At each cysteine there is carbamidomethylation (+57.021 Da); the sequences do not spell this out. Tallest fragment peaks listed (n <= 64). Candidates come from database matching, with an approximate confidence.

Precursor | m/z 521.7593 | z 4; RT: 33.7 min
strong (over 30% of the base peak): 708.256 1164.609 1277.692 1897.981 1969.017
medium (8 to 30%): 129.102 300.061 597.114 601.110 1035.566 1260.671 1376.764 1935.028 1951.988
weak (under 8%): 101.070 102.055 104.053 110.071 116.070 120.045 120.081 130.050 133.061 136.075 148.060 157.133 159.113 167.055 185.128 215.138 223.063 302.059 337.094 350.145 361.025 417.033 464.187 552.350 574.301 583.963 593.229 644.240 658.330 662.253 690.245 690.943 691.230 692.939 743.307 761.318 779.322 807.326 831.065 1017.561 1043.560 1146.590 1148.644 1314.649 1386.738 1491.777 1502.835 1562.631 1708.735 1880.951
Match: [Gln->pyro-Glu]-QTHNEDVLEYKRRNGLE (confidence 0.99)
Modified residues: cyclisation to pyroglutamate on the N-terminus
Chemical formula: C88H138N28O31
Theoretical neutral mass: 2083.0083 Da
Protein match: NADH dehydrogenase [ubiquinone] 1 subunit C1, mitochondrial (Ndufc1, Q9CQY9)
Protein positions: 60-76
Taxon: Mus musculus
Order not shown by the fragments: T2-H3, Y10-L16
Interpreted peaks: 101.070 Imm-Q; 102.055 Imm-E; 110.071 Imm-H; 130.050 y1-18; 136.075 Imm-Y; 148.060 y1; 350.145 b3; 464.187 b4; 593.229 b5; 658.330 y16^3; 690.245 b6-18; 691.230 b6-17; 708.256 b6; 807.326 b7; 1017.561 y8-18; 1035.566 y8; 1146.590 y9-18; 1164.609 y9; 1260.671 y10-17; 1277.692 y10; 1376.764 y11; 1491.777 y12

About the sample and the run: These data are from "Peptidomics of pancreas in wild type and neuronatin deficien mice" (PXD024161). Source organism: Mus musculus. Experimental condition: material: pancreas; extract: peptides, guanidine HCl extraction and solid phase extraction, reduced and alkylated. The peptides under study were measured in the absence of a protease digestion step. The spectra were recorded on Q Exactive.